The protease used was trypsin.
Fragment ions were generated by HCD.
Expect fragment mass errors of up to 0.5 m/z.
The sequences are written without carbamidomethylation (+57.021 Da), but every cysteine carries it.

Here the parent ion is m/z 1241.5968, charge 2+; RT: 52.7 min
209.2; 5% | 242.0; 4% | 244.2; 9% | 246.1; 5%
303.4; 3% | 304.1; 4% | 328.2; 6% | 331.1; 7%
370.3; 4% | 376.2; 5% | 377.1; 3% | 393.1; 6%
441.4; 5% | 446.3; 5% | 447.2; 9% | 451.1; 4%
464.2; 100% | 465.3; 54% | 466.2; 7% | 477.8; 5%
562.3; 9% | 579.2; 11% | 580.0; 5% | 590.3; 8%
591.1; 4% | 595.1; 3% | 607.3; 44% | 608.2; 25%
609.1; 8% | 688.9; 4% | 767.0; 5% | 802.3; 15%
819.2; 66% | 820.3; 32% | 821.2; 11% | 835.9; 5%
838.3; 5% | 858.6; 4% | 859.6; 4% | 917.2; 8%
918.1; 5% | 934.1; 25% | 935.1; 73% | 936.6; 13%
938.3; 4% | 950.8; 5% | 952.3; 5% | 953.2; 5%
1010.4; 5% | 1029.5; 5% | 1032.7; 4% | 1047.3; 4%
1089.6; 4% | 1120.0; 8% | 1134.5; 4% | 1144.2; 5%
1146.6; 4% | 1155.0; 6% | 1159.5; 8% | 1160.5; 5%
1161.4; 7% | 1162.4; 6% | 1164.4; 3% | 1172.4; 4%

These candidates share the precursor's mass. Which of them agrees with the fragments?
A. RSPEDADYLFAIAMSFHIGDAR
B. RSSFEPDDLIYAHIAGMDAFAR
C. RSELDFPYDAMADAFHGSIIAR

B, peptide RSSFEPDDLIYAHIAGMDAFAR.

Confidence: 99%
What each peak is: y2 at 246.1, y3 at 393.1, y4 at 464.2, y5 at 579.2, y8 at 838.3, y11 at 1159.5, b2 at 244.2, b3 at 331.1, b5 at 607.3, b7 at 819.2, b8 at 934.1, b9 at 1047.3, y3-17 at 376.2, y4-17 at 447.2, y5-17 at 562.3, b5-17 at 590.3, b7-17 at 802.3, b8-17 at 917.2, b9-18 at 1029.5, b5-17 iso1 at 591.1, b7 iso1 at 820.3, b8-17 iso1 at 918.1